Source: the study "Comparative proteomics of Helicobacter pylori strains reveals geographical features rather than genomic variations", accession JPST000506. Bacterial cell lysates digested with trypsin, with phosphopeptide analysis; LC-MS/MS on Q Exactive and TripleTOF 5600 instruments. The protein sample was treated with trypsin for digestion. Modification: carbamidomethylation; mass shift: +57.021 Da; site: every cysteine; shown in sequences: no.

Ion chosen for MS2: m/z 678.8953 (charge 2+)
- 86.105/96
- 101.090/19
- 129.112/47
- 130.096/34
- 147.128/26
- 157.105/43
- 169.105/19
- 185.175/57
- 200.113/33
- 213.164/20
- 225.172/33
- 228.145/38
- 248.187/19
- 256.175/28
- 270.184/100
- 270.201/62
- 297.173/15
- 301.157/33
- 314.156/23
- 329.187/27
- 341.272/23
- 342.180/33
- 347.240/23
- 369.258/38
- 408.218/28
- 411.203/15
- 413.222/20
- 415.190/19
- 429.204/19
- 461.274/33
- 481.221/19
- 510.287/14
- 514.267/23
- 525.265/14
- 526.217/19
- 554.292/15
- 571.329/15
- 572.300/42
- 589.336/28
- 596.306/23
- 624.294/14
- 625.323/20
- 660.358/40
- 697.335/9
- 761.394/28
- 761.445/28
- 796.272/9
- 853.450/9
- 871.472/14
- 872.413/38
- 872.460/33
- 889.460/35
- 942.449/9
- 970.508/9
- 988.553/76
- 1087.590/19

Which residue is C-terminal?
Lysine (K)

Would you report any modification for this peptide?
No reportable modification.

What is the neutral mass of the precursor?
1355.776 Da = 2 × (m/z − 1.00728).

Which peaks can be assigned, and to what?
461.274 y4; 589.336 y5 +Q; 660.358 y6 +A; 889.460 y8 +QT; 988.553 y9 +V; 1087.590 y10 +V; 270.184 b3 +GVL; 571.329 y5-H2O; 572.300 y5-NH3; 871.472 y8-H2O; 872.460 y8-NH3; 342.180 int QNV

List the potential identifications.
GVLVVQTAQNVTK - high, 99%

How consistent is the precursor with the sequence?
That is an error of -0.9 ppm, since the calculated m/z is 678.8959.

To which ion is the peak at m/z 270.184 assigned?
That's b3 at m/z 270.184, in other words the first 3 residues (GVL), charge 1+.

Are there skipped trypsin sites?
Count: 0.